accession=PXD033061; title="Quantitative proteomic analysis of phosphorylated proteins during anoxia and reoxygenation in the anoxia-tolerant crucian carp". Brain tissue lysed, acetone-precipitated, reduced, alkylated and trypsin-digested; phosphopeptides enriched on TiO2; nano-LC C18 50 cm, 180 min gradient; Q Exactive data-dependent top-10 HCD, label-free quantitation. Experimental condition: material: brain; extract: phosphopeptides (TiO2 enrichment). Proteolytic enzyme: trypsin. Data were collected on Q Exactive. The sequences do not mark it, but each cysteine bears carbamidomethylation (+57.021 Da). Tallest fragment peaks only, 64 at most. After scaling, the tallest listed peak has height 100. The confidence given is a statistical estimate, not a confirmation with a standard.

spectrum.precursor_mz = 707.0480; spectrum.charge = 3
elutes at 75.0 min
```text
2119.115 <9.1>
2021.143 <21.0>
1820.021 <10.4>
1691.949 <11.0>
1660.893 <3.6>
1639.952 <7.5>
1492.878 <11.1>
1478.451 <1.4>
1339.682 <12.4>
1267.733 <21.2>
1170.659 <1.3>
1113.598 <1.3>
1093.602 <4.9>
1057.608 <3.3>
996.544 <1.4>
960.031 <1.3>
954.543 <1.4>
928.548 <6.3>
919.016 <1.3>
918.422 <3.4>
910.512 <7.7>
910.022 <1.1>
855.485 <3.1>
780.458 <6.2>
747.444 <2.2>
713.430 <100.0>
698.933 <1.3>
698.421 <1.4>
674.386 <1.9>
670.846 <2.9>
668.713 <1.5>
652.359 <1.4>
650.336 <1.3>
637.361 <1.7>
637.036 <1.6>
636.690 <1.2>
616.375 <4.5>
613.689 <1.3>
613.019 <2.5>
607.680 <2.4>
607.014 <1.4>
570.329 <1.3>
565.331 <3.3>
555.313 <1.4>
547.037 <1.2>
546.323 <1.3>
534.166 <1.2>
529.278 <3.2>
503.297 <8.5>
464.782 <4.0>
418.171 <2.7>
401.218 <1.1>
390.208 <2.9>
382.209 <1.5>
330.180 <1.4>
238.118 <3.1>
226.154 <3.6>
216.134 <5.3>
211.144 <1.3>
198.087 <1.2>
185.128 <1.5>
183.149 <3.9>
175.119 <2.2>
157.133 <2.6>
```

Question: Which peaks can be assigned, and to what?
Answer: 175.119: y1 +R, 390.208: y3 +SQ, 503.297: y4 +L, 616.375: y5 +L, 713.430: y6 +P, 928.548: y8 +SK, 464.782: y8++, 1057.608: y9 +E, 1267.733: y11 +PI, 698.421: y12++ +K, 1492.878: y13 +P, 1639.952: y14 +F, 185.128: b2 +LA, 919.016: y16-H3PO4++, 954.543: y17-H3PO4++, 382.209: b4-H3PO4, 529.278: b5-H3PO4, 1093.602: b10-H3PO4, 157.133: a2, 674.386: precursor-H3PO4+++, 183.149: PI-CO internal, 211.144: PI internal, 216.134: SK internal, 226.154: PK internal, 555.313: PIESK internal, 565.331: PKPIE internal

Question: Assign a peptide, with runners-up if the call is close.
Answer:
#1 LAQS(+79.97)FPKPIESKPLLSQR, 99%

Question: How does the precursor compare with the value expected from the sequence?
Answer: The calculated value is m/z 707.0486, and the resulting error is -0.8 ppm.

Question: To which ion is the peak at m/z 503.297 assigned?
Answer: You are looking at y4 at m/z 503.297, which corresponds to the last 4 residues (LSQR), charge 1+.

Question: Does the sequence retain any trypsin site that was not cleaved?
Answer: The peptide contains none.